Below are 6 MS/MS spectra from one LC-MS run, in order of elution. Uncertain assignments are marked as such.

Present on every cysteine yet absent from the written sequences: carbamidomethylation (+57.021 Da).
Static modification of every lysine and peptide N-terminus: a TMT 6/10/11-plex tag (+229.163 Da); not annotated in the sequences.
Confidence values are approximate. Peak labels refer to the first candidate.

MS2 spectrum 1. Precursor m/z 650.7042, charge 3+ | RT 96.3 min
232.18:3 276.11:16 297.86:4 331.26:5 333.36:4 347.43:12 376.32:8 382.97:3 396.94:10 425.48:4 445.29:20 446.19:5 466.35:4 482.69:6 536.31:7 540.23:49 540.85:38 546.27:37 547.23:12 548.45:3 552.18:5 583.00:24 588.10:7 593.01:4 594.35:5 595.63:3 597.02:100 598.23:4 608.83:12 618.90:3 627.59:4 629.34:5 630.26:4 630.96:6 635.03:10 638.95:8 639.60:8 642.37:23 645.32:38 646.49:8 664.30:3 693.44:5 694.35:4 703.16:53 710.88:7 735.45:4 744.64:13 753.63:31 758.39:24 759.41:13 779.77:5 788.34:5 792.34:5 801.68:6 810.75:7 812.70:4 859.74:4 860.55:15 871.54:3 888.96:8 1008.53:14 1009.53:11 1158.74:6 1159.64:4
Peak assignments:
232.18  y2
331.26  y3
445.29  y4
546.27  y5
645.32  y6
758.39  y7
871.54  y8
1158.74  y11
629.34  y12++
466.35  b2
594.35  b3
693.44  b4
347.43  b4++
396.94  b5++
540.23  b8++
597.02  b9++
703.16  b11++
753.63  b12++
888.96  b15++
744.64  b12-H2O++
446.19  y4 isotope
547.23  y5 isotope
646.49  y6 isotope
759.41  y7 isotope
1159.64  y11 isotope
Top candidate: HVQVVGDDLLVTNVGR (0.99)

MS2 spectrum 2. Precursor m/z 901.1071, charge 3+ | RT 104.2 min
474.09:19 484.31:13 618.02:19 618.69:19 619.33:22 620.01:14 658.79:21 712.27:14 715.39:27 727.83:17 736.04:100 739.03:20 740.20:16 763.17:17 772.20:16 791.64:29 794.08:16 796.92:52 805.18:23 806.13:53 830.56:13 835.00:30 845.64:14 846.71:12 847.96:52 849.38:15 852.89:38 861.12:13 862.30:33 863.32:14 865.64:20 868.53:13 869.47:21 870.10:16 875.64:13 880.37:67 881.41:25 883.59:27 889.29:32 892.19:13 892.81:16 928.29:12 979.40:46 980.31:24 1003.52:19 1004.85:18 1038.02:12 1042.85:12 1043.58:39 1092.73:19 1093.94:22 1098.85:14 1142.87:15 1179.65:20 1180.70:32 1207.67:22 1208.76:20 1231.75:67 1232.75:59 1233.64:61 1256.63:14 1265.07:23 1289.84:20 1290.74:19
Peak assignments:
880.37  y7
979.40  y8
1179.65  y10
658.79  y11++
736.04  y13++
928.29  y17++
1003.52  b8
1231.75  b10
862.30  b15++
1042.85  b18++
852.89  b15-H2O++
1142.87  y21++ or b20++
881.41  y7 isotope
980.31  y8 isotope
1232.75  b10 isotope
Top candidate: GMEQTAGVIDGPHSIVFDQ(deam)AENR (0.50); GMEQTAGVIDGPHSIVFDQAEN(deam)R (0.45)

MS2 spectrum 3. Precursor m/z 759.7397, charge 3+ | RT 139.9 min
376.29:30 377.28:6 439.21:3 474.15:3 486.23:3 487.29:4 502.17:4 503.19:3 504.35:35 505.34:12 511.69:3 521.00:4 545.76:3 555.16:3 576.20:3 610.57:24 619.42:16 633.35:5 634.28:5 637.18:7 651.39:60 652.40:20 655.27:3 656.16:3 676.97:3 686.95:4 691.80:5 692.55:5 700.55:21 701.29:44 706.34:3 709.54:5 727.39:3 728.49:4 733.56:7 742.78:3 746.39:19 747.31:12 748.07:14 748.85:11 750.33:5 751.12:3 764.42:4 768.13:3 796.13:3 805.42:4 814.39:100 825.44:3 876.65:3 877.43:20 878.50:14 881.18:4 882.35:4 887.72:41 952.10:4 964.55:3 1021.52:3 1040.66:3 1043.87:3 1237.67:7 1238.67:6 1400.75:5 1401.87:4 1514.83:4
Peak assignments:
376.29  y1
504.35  y2
651.39  y3
764.42  y4
1040.66  y6
576.20  b4
746.39  b6
877.43  b7
964.55  b8
1021.52  b9
1237.67  b11
619.42  b11++
814.39  b14++
887.72  b15++
487.29  y2-NH3
728.49  b6-H2O
545.76  b10-H2O++
610.57  b11-H2O++
700.55  b12++ or y10++
377.28  y1 isotope
505.34  y2 isotope
652.40  y3 isotope
747.31  b6 isotope
878.50  b7 isotope
Top candidate: AGSMGIMSGSEYLIFQK (0.99)

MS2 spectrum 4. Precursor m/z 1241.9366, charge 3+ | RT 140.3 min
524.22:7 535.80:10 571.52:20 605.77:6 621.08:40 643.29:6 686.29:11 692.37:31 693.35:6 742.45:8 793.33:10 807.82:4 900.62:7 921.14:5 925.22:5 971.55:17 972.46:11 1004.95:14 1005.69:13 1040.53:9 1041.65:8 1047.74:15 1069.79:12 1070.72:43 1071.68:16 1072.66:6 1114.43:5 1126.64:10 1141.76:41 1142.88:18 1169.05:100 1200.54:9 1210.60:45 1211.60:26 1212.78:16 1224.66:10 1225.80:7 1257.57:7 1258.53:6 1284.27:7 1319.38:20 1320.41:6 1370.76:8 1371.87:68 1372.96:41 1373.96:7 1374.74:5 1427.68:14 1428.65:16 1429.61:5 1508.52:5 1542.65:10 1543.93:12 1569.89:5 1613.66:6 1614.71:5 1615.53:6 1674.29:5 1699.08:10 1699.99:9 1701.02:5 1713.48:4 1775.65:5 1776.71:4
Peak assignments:
524.22  y3
692.37  y5
793.33  y6
1210.60  y9
605.77  y9++
1427.68  y11
1542.65  y12
1613.66  y13
921.14  y15++
1004.95  y17++
1069.79  y18++
742.45  b5
900.62  b7
971.55  b8
1070.72  b9
1141.76  b10
571.52  b10++
621.08  b11++
693.35  y5 isotope
972.46  b8 isotope
1071.68  b9 isotope
1142.88  b10 isotope
1211.60  y9 isotope
1428.65  y11 isotope
1614.71  y13 isotope
Top candidate: VISNVTGAVAVM(ox)PTEPAQVADGCPCCTPAYWR as its M+1 isotope (0.80); VISNVTGAVAVM(ox)PTEPAQ(deam)VADGCPCCTPAYWR (0.05)

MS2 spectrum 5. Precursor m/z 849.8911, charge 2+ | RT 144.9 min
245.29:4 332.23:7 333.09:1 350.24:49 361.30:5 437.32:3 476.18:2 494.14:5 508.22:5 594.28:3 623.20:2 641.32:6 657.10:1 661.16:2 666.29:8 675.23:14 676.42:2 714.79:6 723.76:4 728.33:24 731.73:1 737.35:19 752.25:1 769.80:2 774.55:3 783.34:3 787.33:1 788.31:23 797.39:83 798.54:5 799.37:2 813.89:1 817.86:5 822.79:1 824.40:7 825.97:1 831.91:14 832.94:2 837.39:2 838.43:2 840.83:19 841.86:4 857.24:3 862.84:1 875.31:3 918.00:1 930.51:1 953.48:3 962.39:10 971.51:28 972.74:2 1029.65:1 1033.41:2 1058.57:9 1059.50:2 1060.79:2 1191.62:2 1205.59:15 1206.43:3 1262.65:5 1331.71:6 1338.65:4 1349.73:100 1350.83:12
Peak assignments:
350.24  y3
437.32  y4
494.14  y5
641.32  y6
728.33  y7
875.31  y8
962.39  y9
1033.41  y10
1191.62  y12
1338.65  y13
361.30  b1
508.22  b2
666.29  b4
737.35  b5
824.40  b6
971.51  b7
1058.57  b8
1205.59  b9
1262.65  b10
1349.73  b11
332.23  y3-H2O
476.18  y5-H2O
623.20  y6-H2O
953.48  b7-H2O
1331.71  b11-H2O
840.83  precursor-H2O++
1059.50  b8 isotope
1206.43  b9 isotope
1350.83  b11 isotope
Top candidate: MFGTASFSM(ox)GSPFS (0.99)

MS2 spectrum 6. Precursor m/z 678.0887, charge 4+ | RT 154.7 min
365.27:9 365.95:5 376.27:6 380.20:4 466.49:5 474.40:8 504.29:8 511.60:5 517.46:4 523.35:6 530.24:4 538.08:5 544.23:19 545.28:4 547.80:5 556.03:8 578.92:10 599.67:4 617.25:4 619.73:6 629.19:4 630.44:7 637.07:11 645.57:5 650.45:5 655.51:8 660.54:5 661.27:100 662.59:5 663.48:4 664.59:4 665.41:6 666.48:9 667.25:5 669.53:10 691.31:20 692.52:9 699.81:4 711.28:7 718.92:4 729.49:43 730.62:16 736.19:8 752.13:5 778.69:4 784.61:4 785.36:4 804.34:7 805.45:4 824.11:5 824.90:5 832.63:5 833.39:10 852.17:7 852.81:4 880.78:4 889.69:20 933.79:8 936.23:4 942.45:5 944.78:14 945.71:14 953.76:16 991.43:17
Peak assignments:
376.27  y1
504.29  y2
729.49  y4
365.27  y4++
889.69  y12++
953.76  y13++
544.23  b3
691.31  b4
804.34  b5
991.43  b14++
545.28  b3 isotope
730.62  y4 isotope
805.45  b5 isotope
Top candidate: SLNFIQIDEFYPMDPQQK and a calcium ion in place of two protons (+37.947 Da), position not fixed by the fragments (0.90)

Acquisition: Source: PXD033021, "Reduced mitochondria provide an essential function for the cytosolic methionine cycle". Sampled organism(s): Paratrimastix pyriformis. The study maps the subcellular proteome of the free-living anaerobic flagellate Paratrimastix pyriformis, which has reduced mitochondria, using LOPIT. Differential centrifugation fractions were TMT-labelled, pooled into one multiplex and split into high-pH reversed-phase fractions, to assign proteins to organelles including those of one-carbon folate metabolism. Conditions of this sample: material: cells; tmt channels: differential centrifugation subcellular fractions (LOPIT). For digestion, trypsin was used. Tandem mass spectra were obtained on Orbitrap Fusion by means of CID fragmentation. MS2 resolution: low (0.5 m/z tolerance).